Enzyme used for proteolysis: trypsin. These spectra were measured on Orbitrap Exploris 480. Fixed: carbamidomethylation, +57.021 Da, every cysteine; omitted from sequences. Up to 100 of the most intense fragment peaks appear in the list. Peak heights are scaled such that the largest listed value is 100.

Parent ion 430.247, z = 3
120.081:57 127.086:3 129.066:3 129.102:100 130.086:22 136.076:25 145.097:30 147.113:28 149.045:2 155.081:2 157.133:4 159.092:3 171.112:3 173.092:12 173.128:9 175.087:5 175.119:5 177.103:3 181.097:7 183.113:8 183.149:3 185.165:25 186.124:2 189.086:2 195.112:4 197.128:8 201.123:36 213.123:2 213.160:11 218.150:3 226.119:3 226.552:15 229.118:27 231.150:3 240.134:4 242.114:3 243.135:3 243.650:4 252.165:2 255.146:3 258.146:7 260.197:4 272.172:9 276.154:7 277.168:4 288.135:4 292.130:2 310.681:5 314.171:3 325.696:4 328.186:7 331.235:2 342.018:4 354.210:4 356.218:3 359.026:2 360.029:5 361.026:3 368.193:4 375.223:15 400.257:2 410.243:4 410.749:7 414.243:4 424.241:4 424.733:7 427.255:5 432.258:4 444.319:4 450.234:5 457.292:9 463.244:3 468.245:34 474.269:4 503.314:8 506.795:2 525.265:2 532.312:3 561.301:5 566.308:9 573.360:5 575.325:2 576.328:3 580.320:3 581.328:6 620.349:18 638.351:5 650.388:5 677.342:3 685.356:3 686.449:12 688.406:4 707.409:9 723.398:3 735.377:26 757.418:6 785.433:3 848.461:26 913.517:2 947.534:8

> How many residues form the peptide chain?
It has 11 residues.

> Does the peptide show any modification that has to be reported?
No, nothing to report.

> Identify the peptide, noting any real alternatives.
IDIVLDYGKPR
Confidence: near certain
Close rivals: none close

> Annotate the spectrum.
m/z 201.123: a2
m/z 229.118: b2
m/z 848.461: y7
m/z 735.377: y6
m/z 136.076: immonium Y
m/z 620.349: y5
m/z 457.292: y4
m/z 272.172: y2
m/z 947.534: y8
m/z 424.733: y7^2+
m/z 328.186: DIV internal
m/z 175.119: y1
m/z 310.681: y5^2+
m/z 474.269: y8^2+
m/z 354.210: y9^3+
m/z 368.193: y6^2+
m/z 424.241: parent-H2O^3+
m/z 255.146: y2-NH3
Likely interfering peptide: TALELALK (2+, m/z 429.77): y1 147.113, b2 173.092, y2 260.197, y3 331.235, y4 444.319, y5 573.360, y6 686.449